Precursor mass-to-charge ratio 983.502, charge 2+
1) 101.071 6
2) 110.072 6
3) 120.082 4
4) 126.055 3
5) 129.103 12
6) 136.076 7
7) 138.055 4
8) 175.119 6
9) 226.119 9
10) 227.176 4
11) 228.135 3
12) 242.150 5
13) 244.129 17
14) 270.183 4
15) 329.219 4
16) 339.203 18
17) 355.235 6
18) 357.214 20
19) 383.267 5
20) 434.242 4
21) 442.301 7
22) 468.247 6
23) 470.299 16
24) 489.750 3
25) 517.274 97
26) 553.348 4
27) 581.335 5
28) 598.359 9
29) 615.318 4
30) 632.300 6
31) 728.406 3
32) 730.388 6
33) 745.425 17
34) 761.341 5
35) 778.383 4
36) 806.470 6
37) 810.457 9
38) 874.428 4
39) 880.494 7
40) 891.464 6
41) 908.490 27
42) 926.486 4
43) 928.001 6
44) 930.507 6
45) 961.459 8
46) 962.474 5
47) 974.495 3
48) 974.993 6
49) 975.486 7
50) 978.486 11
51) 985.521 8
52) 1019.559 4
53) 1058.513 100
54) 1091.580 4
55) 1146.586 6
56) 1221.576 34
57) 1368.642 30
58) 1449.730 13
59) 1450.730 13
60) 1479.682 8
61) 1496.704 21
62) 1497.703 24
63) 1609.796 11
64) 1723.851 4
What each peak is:
y1: 175.119
y5: 517.274
y6: 632.300
y7: 761.341
y8: 874.428
y9: 961.459
y10: 1058.513
y11: 1221.576
y12: 1368.642
y13: 1496.704
y14: 1609.796
b2: 244.129
b3: 357.214
b4: 470.299
b5: 598.359
b6: 745.425
b7: 908.490
b12: 1449.730
y13-NH3: 1479.682
b2-H2O: 226.119
b3-H2O: 339.203
b5-NH3: 581.335
b7-NH3: 891.464
a3: 329.219
a4: 442.301
a7: 880.494
precursor-H2O^2: 974.495
precursor-NH3^2: 974.993
internal LL: 227.176
internal LQ: 242.150
internal LLQ: 355.235
imm. Q: 101.071
imm. F: 120.082
imm. Y: 136.076
precursor-NH3^2 isotope: 975.486
b12 isotope: 1450.730
y13 isotope: 1497.703
Best match: DKLLQFYPSLEDPASSR (99%)
Mods: none
Molecular formula: C88H136N22O29
From protein: Linker for activation of T-cells family member 2 (LAT2, Q9GZY6)
Residues: 78-94
Species: Homo sapiens
Precursor neutral mass: 1964.989 Da
Order taken from the database: D1-K2, P13-S16

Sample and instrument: The biological material was derived from Homo sapiens. Conditions of this sample: extract: whole proteome; method: triplex SILAC (light/medium/heavy), basic reversed-phase fractionation, Q Exactive; silac mix: light DMSO, medium lenalidomide 1 uM, heavy lenalidomide 10 uM; fraction: 11. The proteins underwent trypsin digestion. The experiment used HCD for fragmentation.